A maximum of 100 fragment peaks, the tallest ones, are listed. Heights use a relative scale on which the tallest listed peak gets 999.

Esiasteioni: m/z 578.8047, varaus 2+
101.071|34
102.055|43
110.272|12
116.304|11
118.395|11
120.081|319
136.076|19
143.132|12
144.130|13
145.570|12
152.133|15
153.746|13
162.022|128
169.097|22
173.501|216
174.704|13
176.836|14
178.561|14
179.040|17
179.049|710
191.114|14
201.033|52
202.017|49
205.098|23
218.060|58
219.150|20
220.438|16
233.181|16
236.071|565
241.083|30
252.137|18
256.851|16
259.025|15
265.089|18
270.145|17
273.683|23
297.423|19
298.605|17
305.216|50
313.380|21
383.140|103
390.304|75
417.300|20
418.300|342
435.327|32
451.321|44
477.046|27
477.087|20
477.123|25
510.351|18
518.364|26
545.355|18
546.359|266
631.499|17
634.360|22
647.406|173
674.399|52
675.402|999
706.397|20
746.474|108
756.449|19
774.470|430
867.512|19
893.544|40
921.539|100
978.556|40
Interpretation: [TMTpro]-LQEVFGC[Carbamidomethyl] (0.98)
PTMs: a TMTpro tag on the N-terminus and carbamidomethylation on C7; Molecular formula: C45[13C]7H82N10[15N]2O15S; Calculated mass: 1155.5919 Da; Cleavages seen: 6 of 6; Neutral mass: 1155.595 Da; Order not shown by the fragments: none
Labelled peaks: 675.402 [b3], 179.049 [y1], 236.071 [y2], 774.470 [b4], 418.300 [b1], 120.081 [imm F], 546.359 [b2], 647.406 [a3], 746.474 [a4], 383.140 [y3], 921.539 [b5], 390.304 [a1], 218.060 [y2-H2O], 305.216 [tag ion], 102.055 [imm E], 893.544 [a5], 978.556 [b6], 101.071 [imm Q], 518.364 [a2], 205.098 [internal FG]

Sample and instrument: The sample originates from Mus musculus. The digestion used trypsin. Instrument and fragmentation method: Orbitrap Fusion, HCD.